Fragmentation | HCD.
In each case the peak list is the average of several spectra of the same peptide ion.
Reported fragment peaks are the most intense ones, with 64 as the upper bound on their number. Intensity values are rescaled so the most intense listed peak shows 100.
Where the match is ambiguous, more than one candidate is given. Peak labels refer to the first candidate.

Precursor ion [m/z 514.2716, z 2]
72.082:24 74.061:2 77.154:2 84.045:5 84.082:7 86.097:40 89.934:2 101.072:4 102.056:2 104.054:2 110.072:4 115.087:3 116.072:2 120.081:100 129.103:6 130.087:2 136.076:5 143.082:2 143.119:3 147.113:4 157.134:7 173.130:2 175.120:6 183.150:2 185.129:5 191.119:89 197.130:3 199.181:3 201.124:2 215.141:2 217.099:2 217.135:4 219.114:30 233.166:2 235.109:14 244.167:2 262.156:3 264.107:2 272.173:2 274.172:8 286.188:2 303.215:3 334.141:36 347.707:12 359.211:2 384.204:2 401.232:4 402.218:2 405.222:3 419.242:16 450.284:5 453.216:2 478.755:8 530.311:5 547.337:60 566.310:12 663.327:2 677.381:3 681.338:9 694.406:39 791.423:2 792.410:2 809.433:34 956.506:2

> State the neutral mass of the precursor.
It is 1026.529 Da, since (m/z − 1.00728) × 2 gives that value.

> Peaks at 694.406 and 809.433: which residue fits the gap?
Observed 115.027, residue mass 115.027, matched to aspartate (D).

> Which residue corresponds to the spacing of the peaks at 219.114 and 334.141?
The gap amounts to 115.027; the matching residue is aspartate (D) at residue mass 115.027.

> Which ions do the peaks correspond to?
ion	m/z
Imm-K-17	84.08
Imm-F	120.08
y1-18	129.10
y1-17	130.09
y1	147.11
a2	191.12
b2	219.11
y4(2+)	274.17
y2-17	286.19
y2	303.22
b3	334.14
y5(2+)	347.71
int(PFR)	401.23
y6(2+)	405.22
y3	450.28
y7(2+)	478.76
y4-17	530.31
y4	547.34
y5-17	677.38
y5	694.41
y6-18	791.42
y6-17	792.41
y6	809.43
y7	956.51

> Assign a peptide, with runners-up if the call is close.
AFDFPFRK (99%)

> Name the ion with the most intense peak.
At m/z 120.081 the ion is Imm-F, which denotes the immonium ion of phenylalanine.

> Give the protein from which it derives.
Large ribosomal subunit protein uL5 (rplE, P62399), residues 172 to 179.

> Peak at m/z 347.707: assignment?
mz=347.707; ion=y5(2+); description=the last 5 residues (FPFRK), charge 2+

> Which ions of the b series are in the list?
b2 and b3.